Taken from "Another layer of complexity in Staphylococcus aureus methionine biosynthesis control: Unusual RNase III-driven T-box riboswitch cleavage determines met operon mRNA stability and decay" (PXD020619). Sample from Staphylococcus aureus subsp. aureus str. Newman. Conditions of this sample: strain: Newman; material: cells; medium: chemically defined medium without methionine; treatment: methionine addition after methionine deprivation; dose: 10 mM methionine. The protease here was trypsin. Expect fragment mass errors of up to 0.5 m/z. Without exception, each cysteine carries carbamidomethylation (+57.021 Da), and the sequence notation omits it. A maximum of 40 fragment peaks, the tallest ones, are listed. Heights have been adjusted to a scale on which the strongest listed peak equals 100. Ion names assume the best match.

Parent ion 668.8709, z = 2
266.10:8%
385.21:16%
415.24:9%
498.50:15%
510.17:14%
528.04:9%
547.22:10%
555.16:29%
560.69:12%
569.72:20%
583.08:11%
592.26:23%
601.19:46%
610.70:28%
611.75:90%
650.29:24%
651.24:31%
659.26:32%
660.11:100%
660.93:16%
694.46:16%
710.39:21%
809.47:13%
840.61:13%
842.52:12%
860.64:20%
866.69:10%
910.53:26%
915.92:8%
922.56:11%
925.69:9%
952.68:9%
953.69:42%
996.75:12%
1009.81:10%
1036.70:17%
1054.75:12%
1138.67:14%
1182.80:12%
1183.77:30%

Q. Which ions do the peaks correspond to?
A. 415.24 [y3 +PYK(+8)], 710.39 [y6 +GHT], 809.47 [y7 +V], 910.53 [y8 +T], 1009.81 [y9 +V], 1138.67 [y10 +E], 922.56 [b9], 1182.80 [b11 +PY], 510.17 [b5-H2O or b10 2+], 660.11 [prec-H2O 2+]

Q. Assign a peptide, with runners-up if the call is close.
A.
1. VVEVTVGHTPYK(+8) (confidence 99%)